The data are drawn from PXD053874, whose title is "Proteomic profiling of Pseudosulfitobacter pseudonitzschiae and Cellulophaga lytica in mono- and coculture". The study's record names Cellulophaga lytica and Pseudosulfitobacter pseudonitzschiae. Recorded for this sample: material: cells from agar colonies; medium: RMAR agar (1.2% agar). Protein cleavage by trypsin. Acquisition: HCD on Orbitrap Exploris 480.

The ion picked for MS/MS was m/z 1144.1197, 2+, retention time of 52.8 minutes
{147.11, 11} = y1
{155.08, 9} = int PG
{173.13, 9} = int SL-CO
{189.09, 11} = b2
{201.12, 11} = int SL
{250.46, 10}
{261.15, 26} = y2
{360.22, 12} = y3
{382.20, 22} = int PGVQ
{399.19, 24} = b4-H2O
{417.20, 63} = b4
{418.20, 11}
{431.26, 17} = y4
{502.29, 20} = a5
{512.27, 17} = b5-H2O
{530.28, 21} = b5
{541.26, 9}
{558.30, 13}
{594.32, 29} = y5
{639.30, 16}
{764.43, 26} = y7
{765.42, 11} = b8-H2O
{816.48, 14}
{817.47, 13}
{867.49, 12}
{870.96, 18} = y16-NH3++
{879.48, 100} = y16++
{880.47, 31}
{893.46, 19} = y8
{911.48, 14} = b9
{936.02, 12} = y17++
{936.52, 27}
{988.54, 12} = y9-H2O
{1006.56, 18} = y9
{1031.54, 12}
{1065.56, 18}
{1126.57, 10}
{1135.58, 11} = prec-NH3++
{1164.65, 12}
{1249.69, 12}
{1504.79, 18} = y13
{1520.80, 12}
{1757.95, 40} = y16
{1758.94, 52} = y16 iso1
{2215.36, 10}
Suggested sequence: TSLDLPGVQQELLEAVYAVNK, 0.99
Mods: none | Formula: C102H167N25O34 | Theoretical neutral mass: 2286.2107 Da | Explained intensity: 73% | Bond coverage: 13 of 20 | Source protein: Periplasmic beta-glucosidase (Celly_3249, F0RF50) | Species: Cellulophaga lytica | Residues the ladder does not order: T1-S2, L3-D4, P6-V8, Q10-L12, A15-V16